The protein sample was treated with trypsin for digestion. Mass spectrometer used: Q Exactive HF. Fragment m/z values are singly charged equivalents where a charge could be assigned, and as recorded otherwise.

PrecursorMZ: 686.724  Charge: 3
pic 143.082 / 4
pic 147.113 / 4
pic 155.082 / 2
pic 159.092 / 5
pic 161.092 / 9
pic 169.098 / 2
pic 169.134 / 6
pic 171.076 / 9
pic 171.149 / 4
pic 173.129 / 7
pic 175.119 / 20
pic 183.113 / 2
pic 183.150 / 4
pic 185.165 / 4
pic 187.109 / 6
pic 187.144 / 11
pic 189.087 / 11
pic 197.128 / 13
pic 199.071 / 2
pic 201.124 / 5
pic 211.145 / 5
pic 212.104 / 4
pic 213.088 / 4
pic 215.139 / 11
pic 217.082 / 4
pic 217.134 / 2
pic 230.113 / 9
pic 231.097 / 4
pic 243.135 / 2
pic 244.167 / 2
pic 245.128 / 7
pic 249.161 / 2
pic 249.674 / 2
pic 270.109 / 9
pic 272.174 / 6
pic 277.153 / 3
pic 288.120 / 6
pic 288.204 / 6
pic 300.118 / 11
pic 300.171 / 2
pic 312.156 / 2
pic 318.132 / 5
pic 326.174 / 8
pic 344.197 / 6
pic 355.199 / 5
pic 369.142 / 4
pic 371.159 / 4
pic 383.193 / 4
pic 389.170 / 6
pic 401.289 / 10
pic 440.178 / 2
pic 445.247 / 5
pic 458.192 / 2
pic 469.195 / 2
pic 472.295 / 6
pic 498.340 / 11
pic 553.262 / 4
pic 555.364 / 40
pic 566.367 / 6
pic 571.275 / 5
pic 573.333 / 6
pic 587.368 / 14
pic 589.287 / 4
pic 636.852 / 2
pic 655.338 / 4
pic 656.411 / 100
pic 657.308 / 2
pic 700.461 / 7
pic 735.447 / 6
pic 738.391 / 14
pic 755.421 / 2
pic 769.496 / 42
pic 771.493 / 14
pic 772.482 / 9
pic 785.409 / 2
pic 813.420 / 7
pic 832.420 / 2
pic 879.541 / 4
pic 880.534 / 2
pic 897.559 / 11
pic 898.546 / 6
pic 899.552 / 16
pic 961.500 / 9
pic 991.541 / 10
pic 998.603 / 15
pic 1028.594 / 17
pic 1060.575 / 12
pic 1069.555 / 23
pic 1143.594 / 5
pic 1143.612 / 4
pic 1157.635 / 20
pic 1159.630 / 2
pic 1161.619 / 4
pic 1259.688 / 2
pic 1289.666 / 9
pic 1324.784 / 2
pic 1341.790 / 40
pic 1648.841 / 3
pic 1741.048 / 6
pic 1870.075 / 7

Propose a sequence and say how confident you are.
TSEASLKPFVTQITGPLIR - 99%

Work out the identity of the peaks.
{"175.119": "y1", "288.204": "y2", "401.289": "y3", "498.340": "y4", "249.674": "y4(2+)", "555.364": "y5", "656.411": "y6", "769.496": "y7", "897.559": "y8", "998.603": "y9", "1341.790": "y12", "735.447": "y13(2+)", "1741.048": "y16", "1870.075": "y17", "189.087": "b2", "318.132": "b3", "389.170": "b4", "589.287": "b6", "961.500": "b9", "1060.575": "b10", "1161.619": "b11", "1289.666": "b12", "879.541": "y8-18", "880.534": "y8-17", "1324.784": "y12-17", "171.076": "b2-18", "300.118": "b3-18", "371.159": "b4-18", "458.192": "b5-18", "571.275": "b6-18", "1143.612": "b11-18", "161.092": "a2", "155.082": "GP internal", "173.129": "SL-28 internal", "183.113": "SL-18 internal", "183.150": "PL-28 internal", "187.144": "IT-28 internal", "197.128": "IT-18 internal", "199.071": "SE-18 internal", "201.124": "SL internal", "211.145": "PL internal", "212.104": "TQ-18 internal", "215.139": "IT internal", "217.082": "SE internal", "217.134": "PF-28 internal", "230.113": "TQ internal", "245.128": "PF internal", "270.109": "SEA-18 internal", "288.120": "SEA internal", "344.197": "PFV internal", "445.247": "PFVT internal", "472.295": "KPFV internal"}

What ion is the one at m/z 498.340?
The ion observed at m/z 498.340 is y4. It represents the last 4 residues (PLIR), charge 1+.

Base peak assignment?
The peak at m/z 656.411 comes from y6, that is, the last 6 residues (TGPLIR), charge 1+.

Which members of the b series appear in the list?
b2, b3, b4, b6, b9, b10, b11 and b12.